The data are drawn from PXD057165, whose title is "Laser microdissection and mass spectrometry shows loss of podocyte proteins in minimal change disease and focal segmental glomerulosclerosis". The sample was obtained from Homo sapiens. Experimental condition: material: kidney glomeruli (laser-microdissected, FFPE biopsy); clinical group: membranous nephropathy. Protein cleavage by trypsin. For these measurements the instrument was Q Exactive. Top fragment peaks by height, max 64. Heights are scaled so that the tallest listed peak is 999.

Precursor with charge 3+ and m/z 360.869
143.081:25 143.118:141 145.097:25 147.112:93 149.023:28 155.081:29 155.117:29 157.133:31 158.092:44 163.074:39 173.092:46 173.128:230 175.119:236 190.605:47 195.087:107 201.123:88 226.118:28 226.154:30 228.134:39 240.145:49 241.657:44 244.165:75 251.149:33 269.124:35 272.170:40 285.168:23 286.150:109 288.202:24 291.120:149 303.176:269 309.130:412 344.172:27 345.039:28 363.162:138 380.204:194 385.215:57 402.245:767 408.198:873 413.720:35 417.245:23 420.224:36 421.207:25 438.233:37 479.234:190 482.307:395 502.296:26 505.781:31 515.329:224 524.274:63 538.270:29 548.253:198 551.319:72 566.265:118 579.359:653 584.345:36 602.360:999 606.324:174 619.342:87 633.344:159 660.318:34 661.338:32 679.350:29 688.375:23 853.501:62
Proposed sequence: HGNVASLVQR
Match confidence: 99%
Next best: none
Modifications: none
Monoisotopic mass: 1079.5836 Da
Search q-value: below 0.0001
Precursor neutral mass: 1079.585 Da
Labelled peaks:
- 175.119: y1
- 303.176: y2
- 402.245: y3
- 515.329: y4
- 602.360: y5
- 195.087: b2
- 309.130: b3
- 408.198: b4
- 479.234: b5
- 566.265: b6
- 679.350: b7
- 158.092: y1-NH3
- 285.168: y2-H2O
- 286.150: y2-NH3
- 385.215: y3-NH3
- 584.345: y5-H2O
- 291.120: b3-H2O
- 548.253: b6-H2O
- 661.338: b7-H2O
- 380.204: a4
- 538.270: a6
- 173.128: internal-SL-CO
- 201.123: internal-SL
- 228.134: internal-VQ